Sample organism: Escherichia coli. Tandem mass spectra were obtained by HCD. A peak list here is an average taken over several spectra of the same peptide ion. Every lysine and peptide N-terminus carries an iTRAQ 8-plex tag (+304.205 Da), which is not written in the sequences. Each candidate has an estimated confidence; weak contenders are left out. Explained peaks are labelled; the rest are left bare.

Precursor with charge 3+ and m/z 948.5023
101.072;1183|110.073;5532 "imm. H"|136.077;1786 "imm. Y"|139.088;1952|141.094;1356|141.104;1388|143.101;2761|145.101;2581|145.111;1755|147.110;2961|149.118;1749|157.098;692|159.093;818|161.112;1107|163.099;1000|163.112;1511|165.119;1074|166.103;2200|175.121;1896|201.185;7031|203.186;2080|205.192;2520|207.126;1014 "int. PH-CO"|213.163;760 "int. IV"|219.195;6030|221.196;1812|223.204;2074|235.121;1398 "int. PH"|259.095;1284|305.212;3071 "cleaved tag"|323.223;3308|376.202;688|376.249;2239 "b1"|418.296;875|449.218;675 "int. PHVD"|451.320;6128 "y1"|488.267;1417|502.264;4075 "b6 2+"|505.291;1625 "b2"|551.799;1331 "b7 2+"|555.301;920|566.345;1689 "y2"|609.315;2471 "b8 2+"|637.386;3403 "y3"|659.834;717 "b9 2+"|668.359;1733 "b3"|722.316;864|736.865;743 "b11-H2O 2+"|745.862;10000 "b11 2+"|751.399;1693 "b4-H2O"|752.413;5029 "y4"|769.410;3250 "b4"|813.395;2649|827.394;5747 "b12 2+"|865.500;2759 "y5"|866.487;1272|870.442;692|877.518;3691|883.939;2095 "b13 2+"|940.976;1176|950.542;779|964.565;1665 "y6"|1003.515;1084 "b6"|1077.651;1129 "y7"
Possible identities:
#1 AEYTPHVDTGDYIIVLN[+0.9840]ADK - 99%
Modifications: deamidation on N17
Calculated mass: 2842.4850 Da
Matched intensity: 52%
Taxon: Escherichia coli
Stretches of unproven order: P5-H6, G10-D11